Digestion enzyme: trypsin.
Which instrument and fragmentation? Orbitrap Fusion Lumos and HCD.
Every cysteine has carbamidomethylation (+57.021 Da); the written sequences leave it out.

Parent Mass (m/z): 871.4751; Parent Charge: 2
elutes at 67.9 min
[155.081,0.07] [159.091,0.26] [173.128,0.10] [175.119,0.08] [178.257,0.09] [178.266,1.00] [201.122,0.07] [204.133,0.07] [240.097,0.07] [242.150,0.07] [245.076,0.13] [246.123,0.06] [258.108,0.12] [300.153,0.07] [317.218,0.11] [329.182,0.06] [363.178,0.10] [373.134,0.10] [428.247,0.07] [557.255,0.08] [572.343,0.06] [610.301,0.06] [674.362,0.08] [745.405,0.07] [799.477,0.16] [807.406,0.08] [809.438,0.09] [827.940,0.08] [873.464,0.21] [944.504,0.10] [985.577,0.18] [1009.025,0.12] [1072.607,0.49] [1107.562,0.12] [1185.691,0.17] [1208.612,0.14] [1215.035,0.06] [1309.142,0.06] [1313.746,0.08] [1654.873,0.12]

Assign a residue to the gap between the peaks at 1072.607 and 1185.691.
Measured gap 113.084 versus residue mass 113.084: a match to leucine or isoleucine (L/I).

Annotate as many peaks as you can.
175.119: y1, 572.343: y5, 799.477: y7, 985.577: y9, 1072.607: y10, 1185.691: y11, 1313.746: y12, 300.153: b3, 557.255: b5, 329.182: internal-QLS, 373.134: internal-DEQ

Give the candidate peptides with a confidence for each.
  LADEQLSSVVQNLAVR | 0.99
Likely interfering peptide: WSGPLSLQEVDEQPQHPLHVTYAGAALDELGK, charge 4, m/z 872.19; its peaks: 204.133: y2, 317.218: y3, 745.405: y7, 873.464: y9, 944.504: y10, 1107.562: y11, 1208.612: y12, 1654.873: y16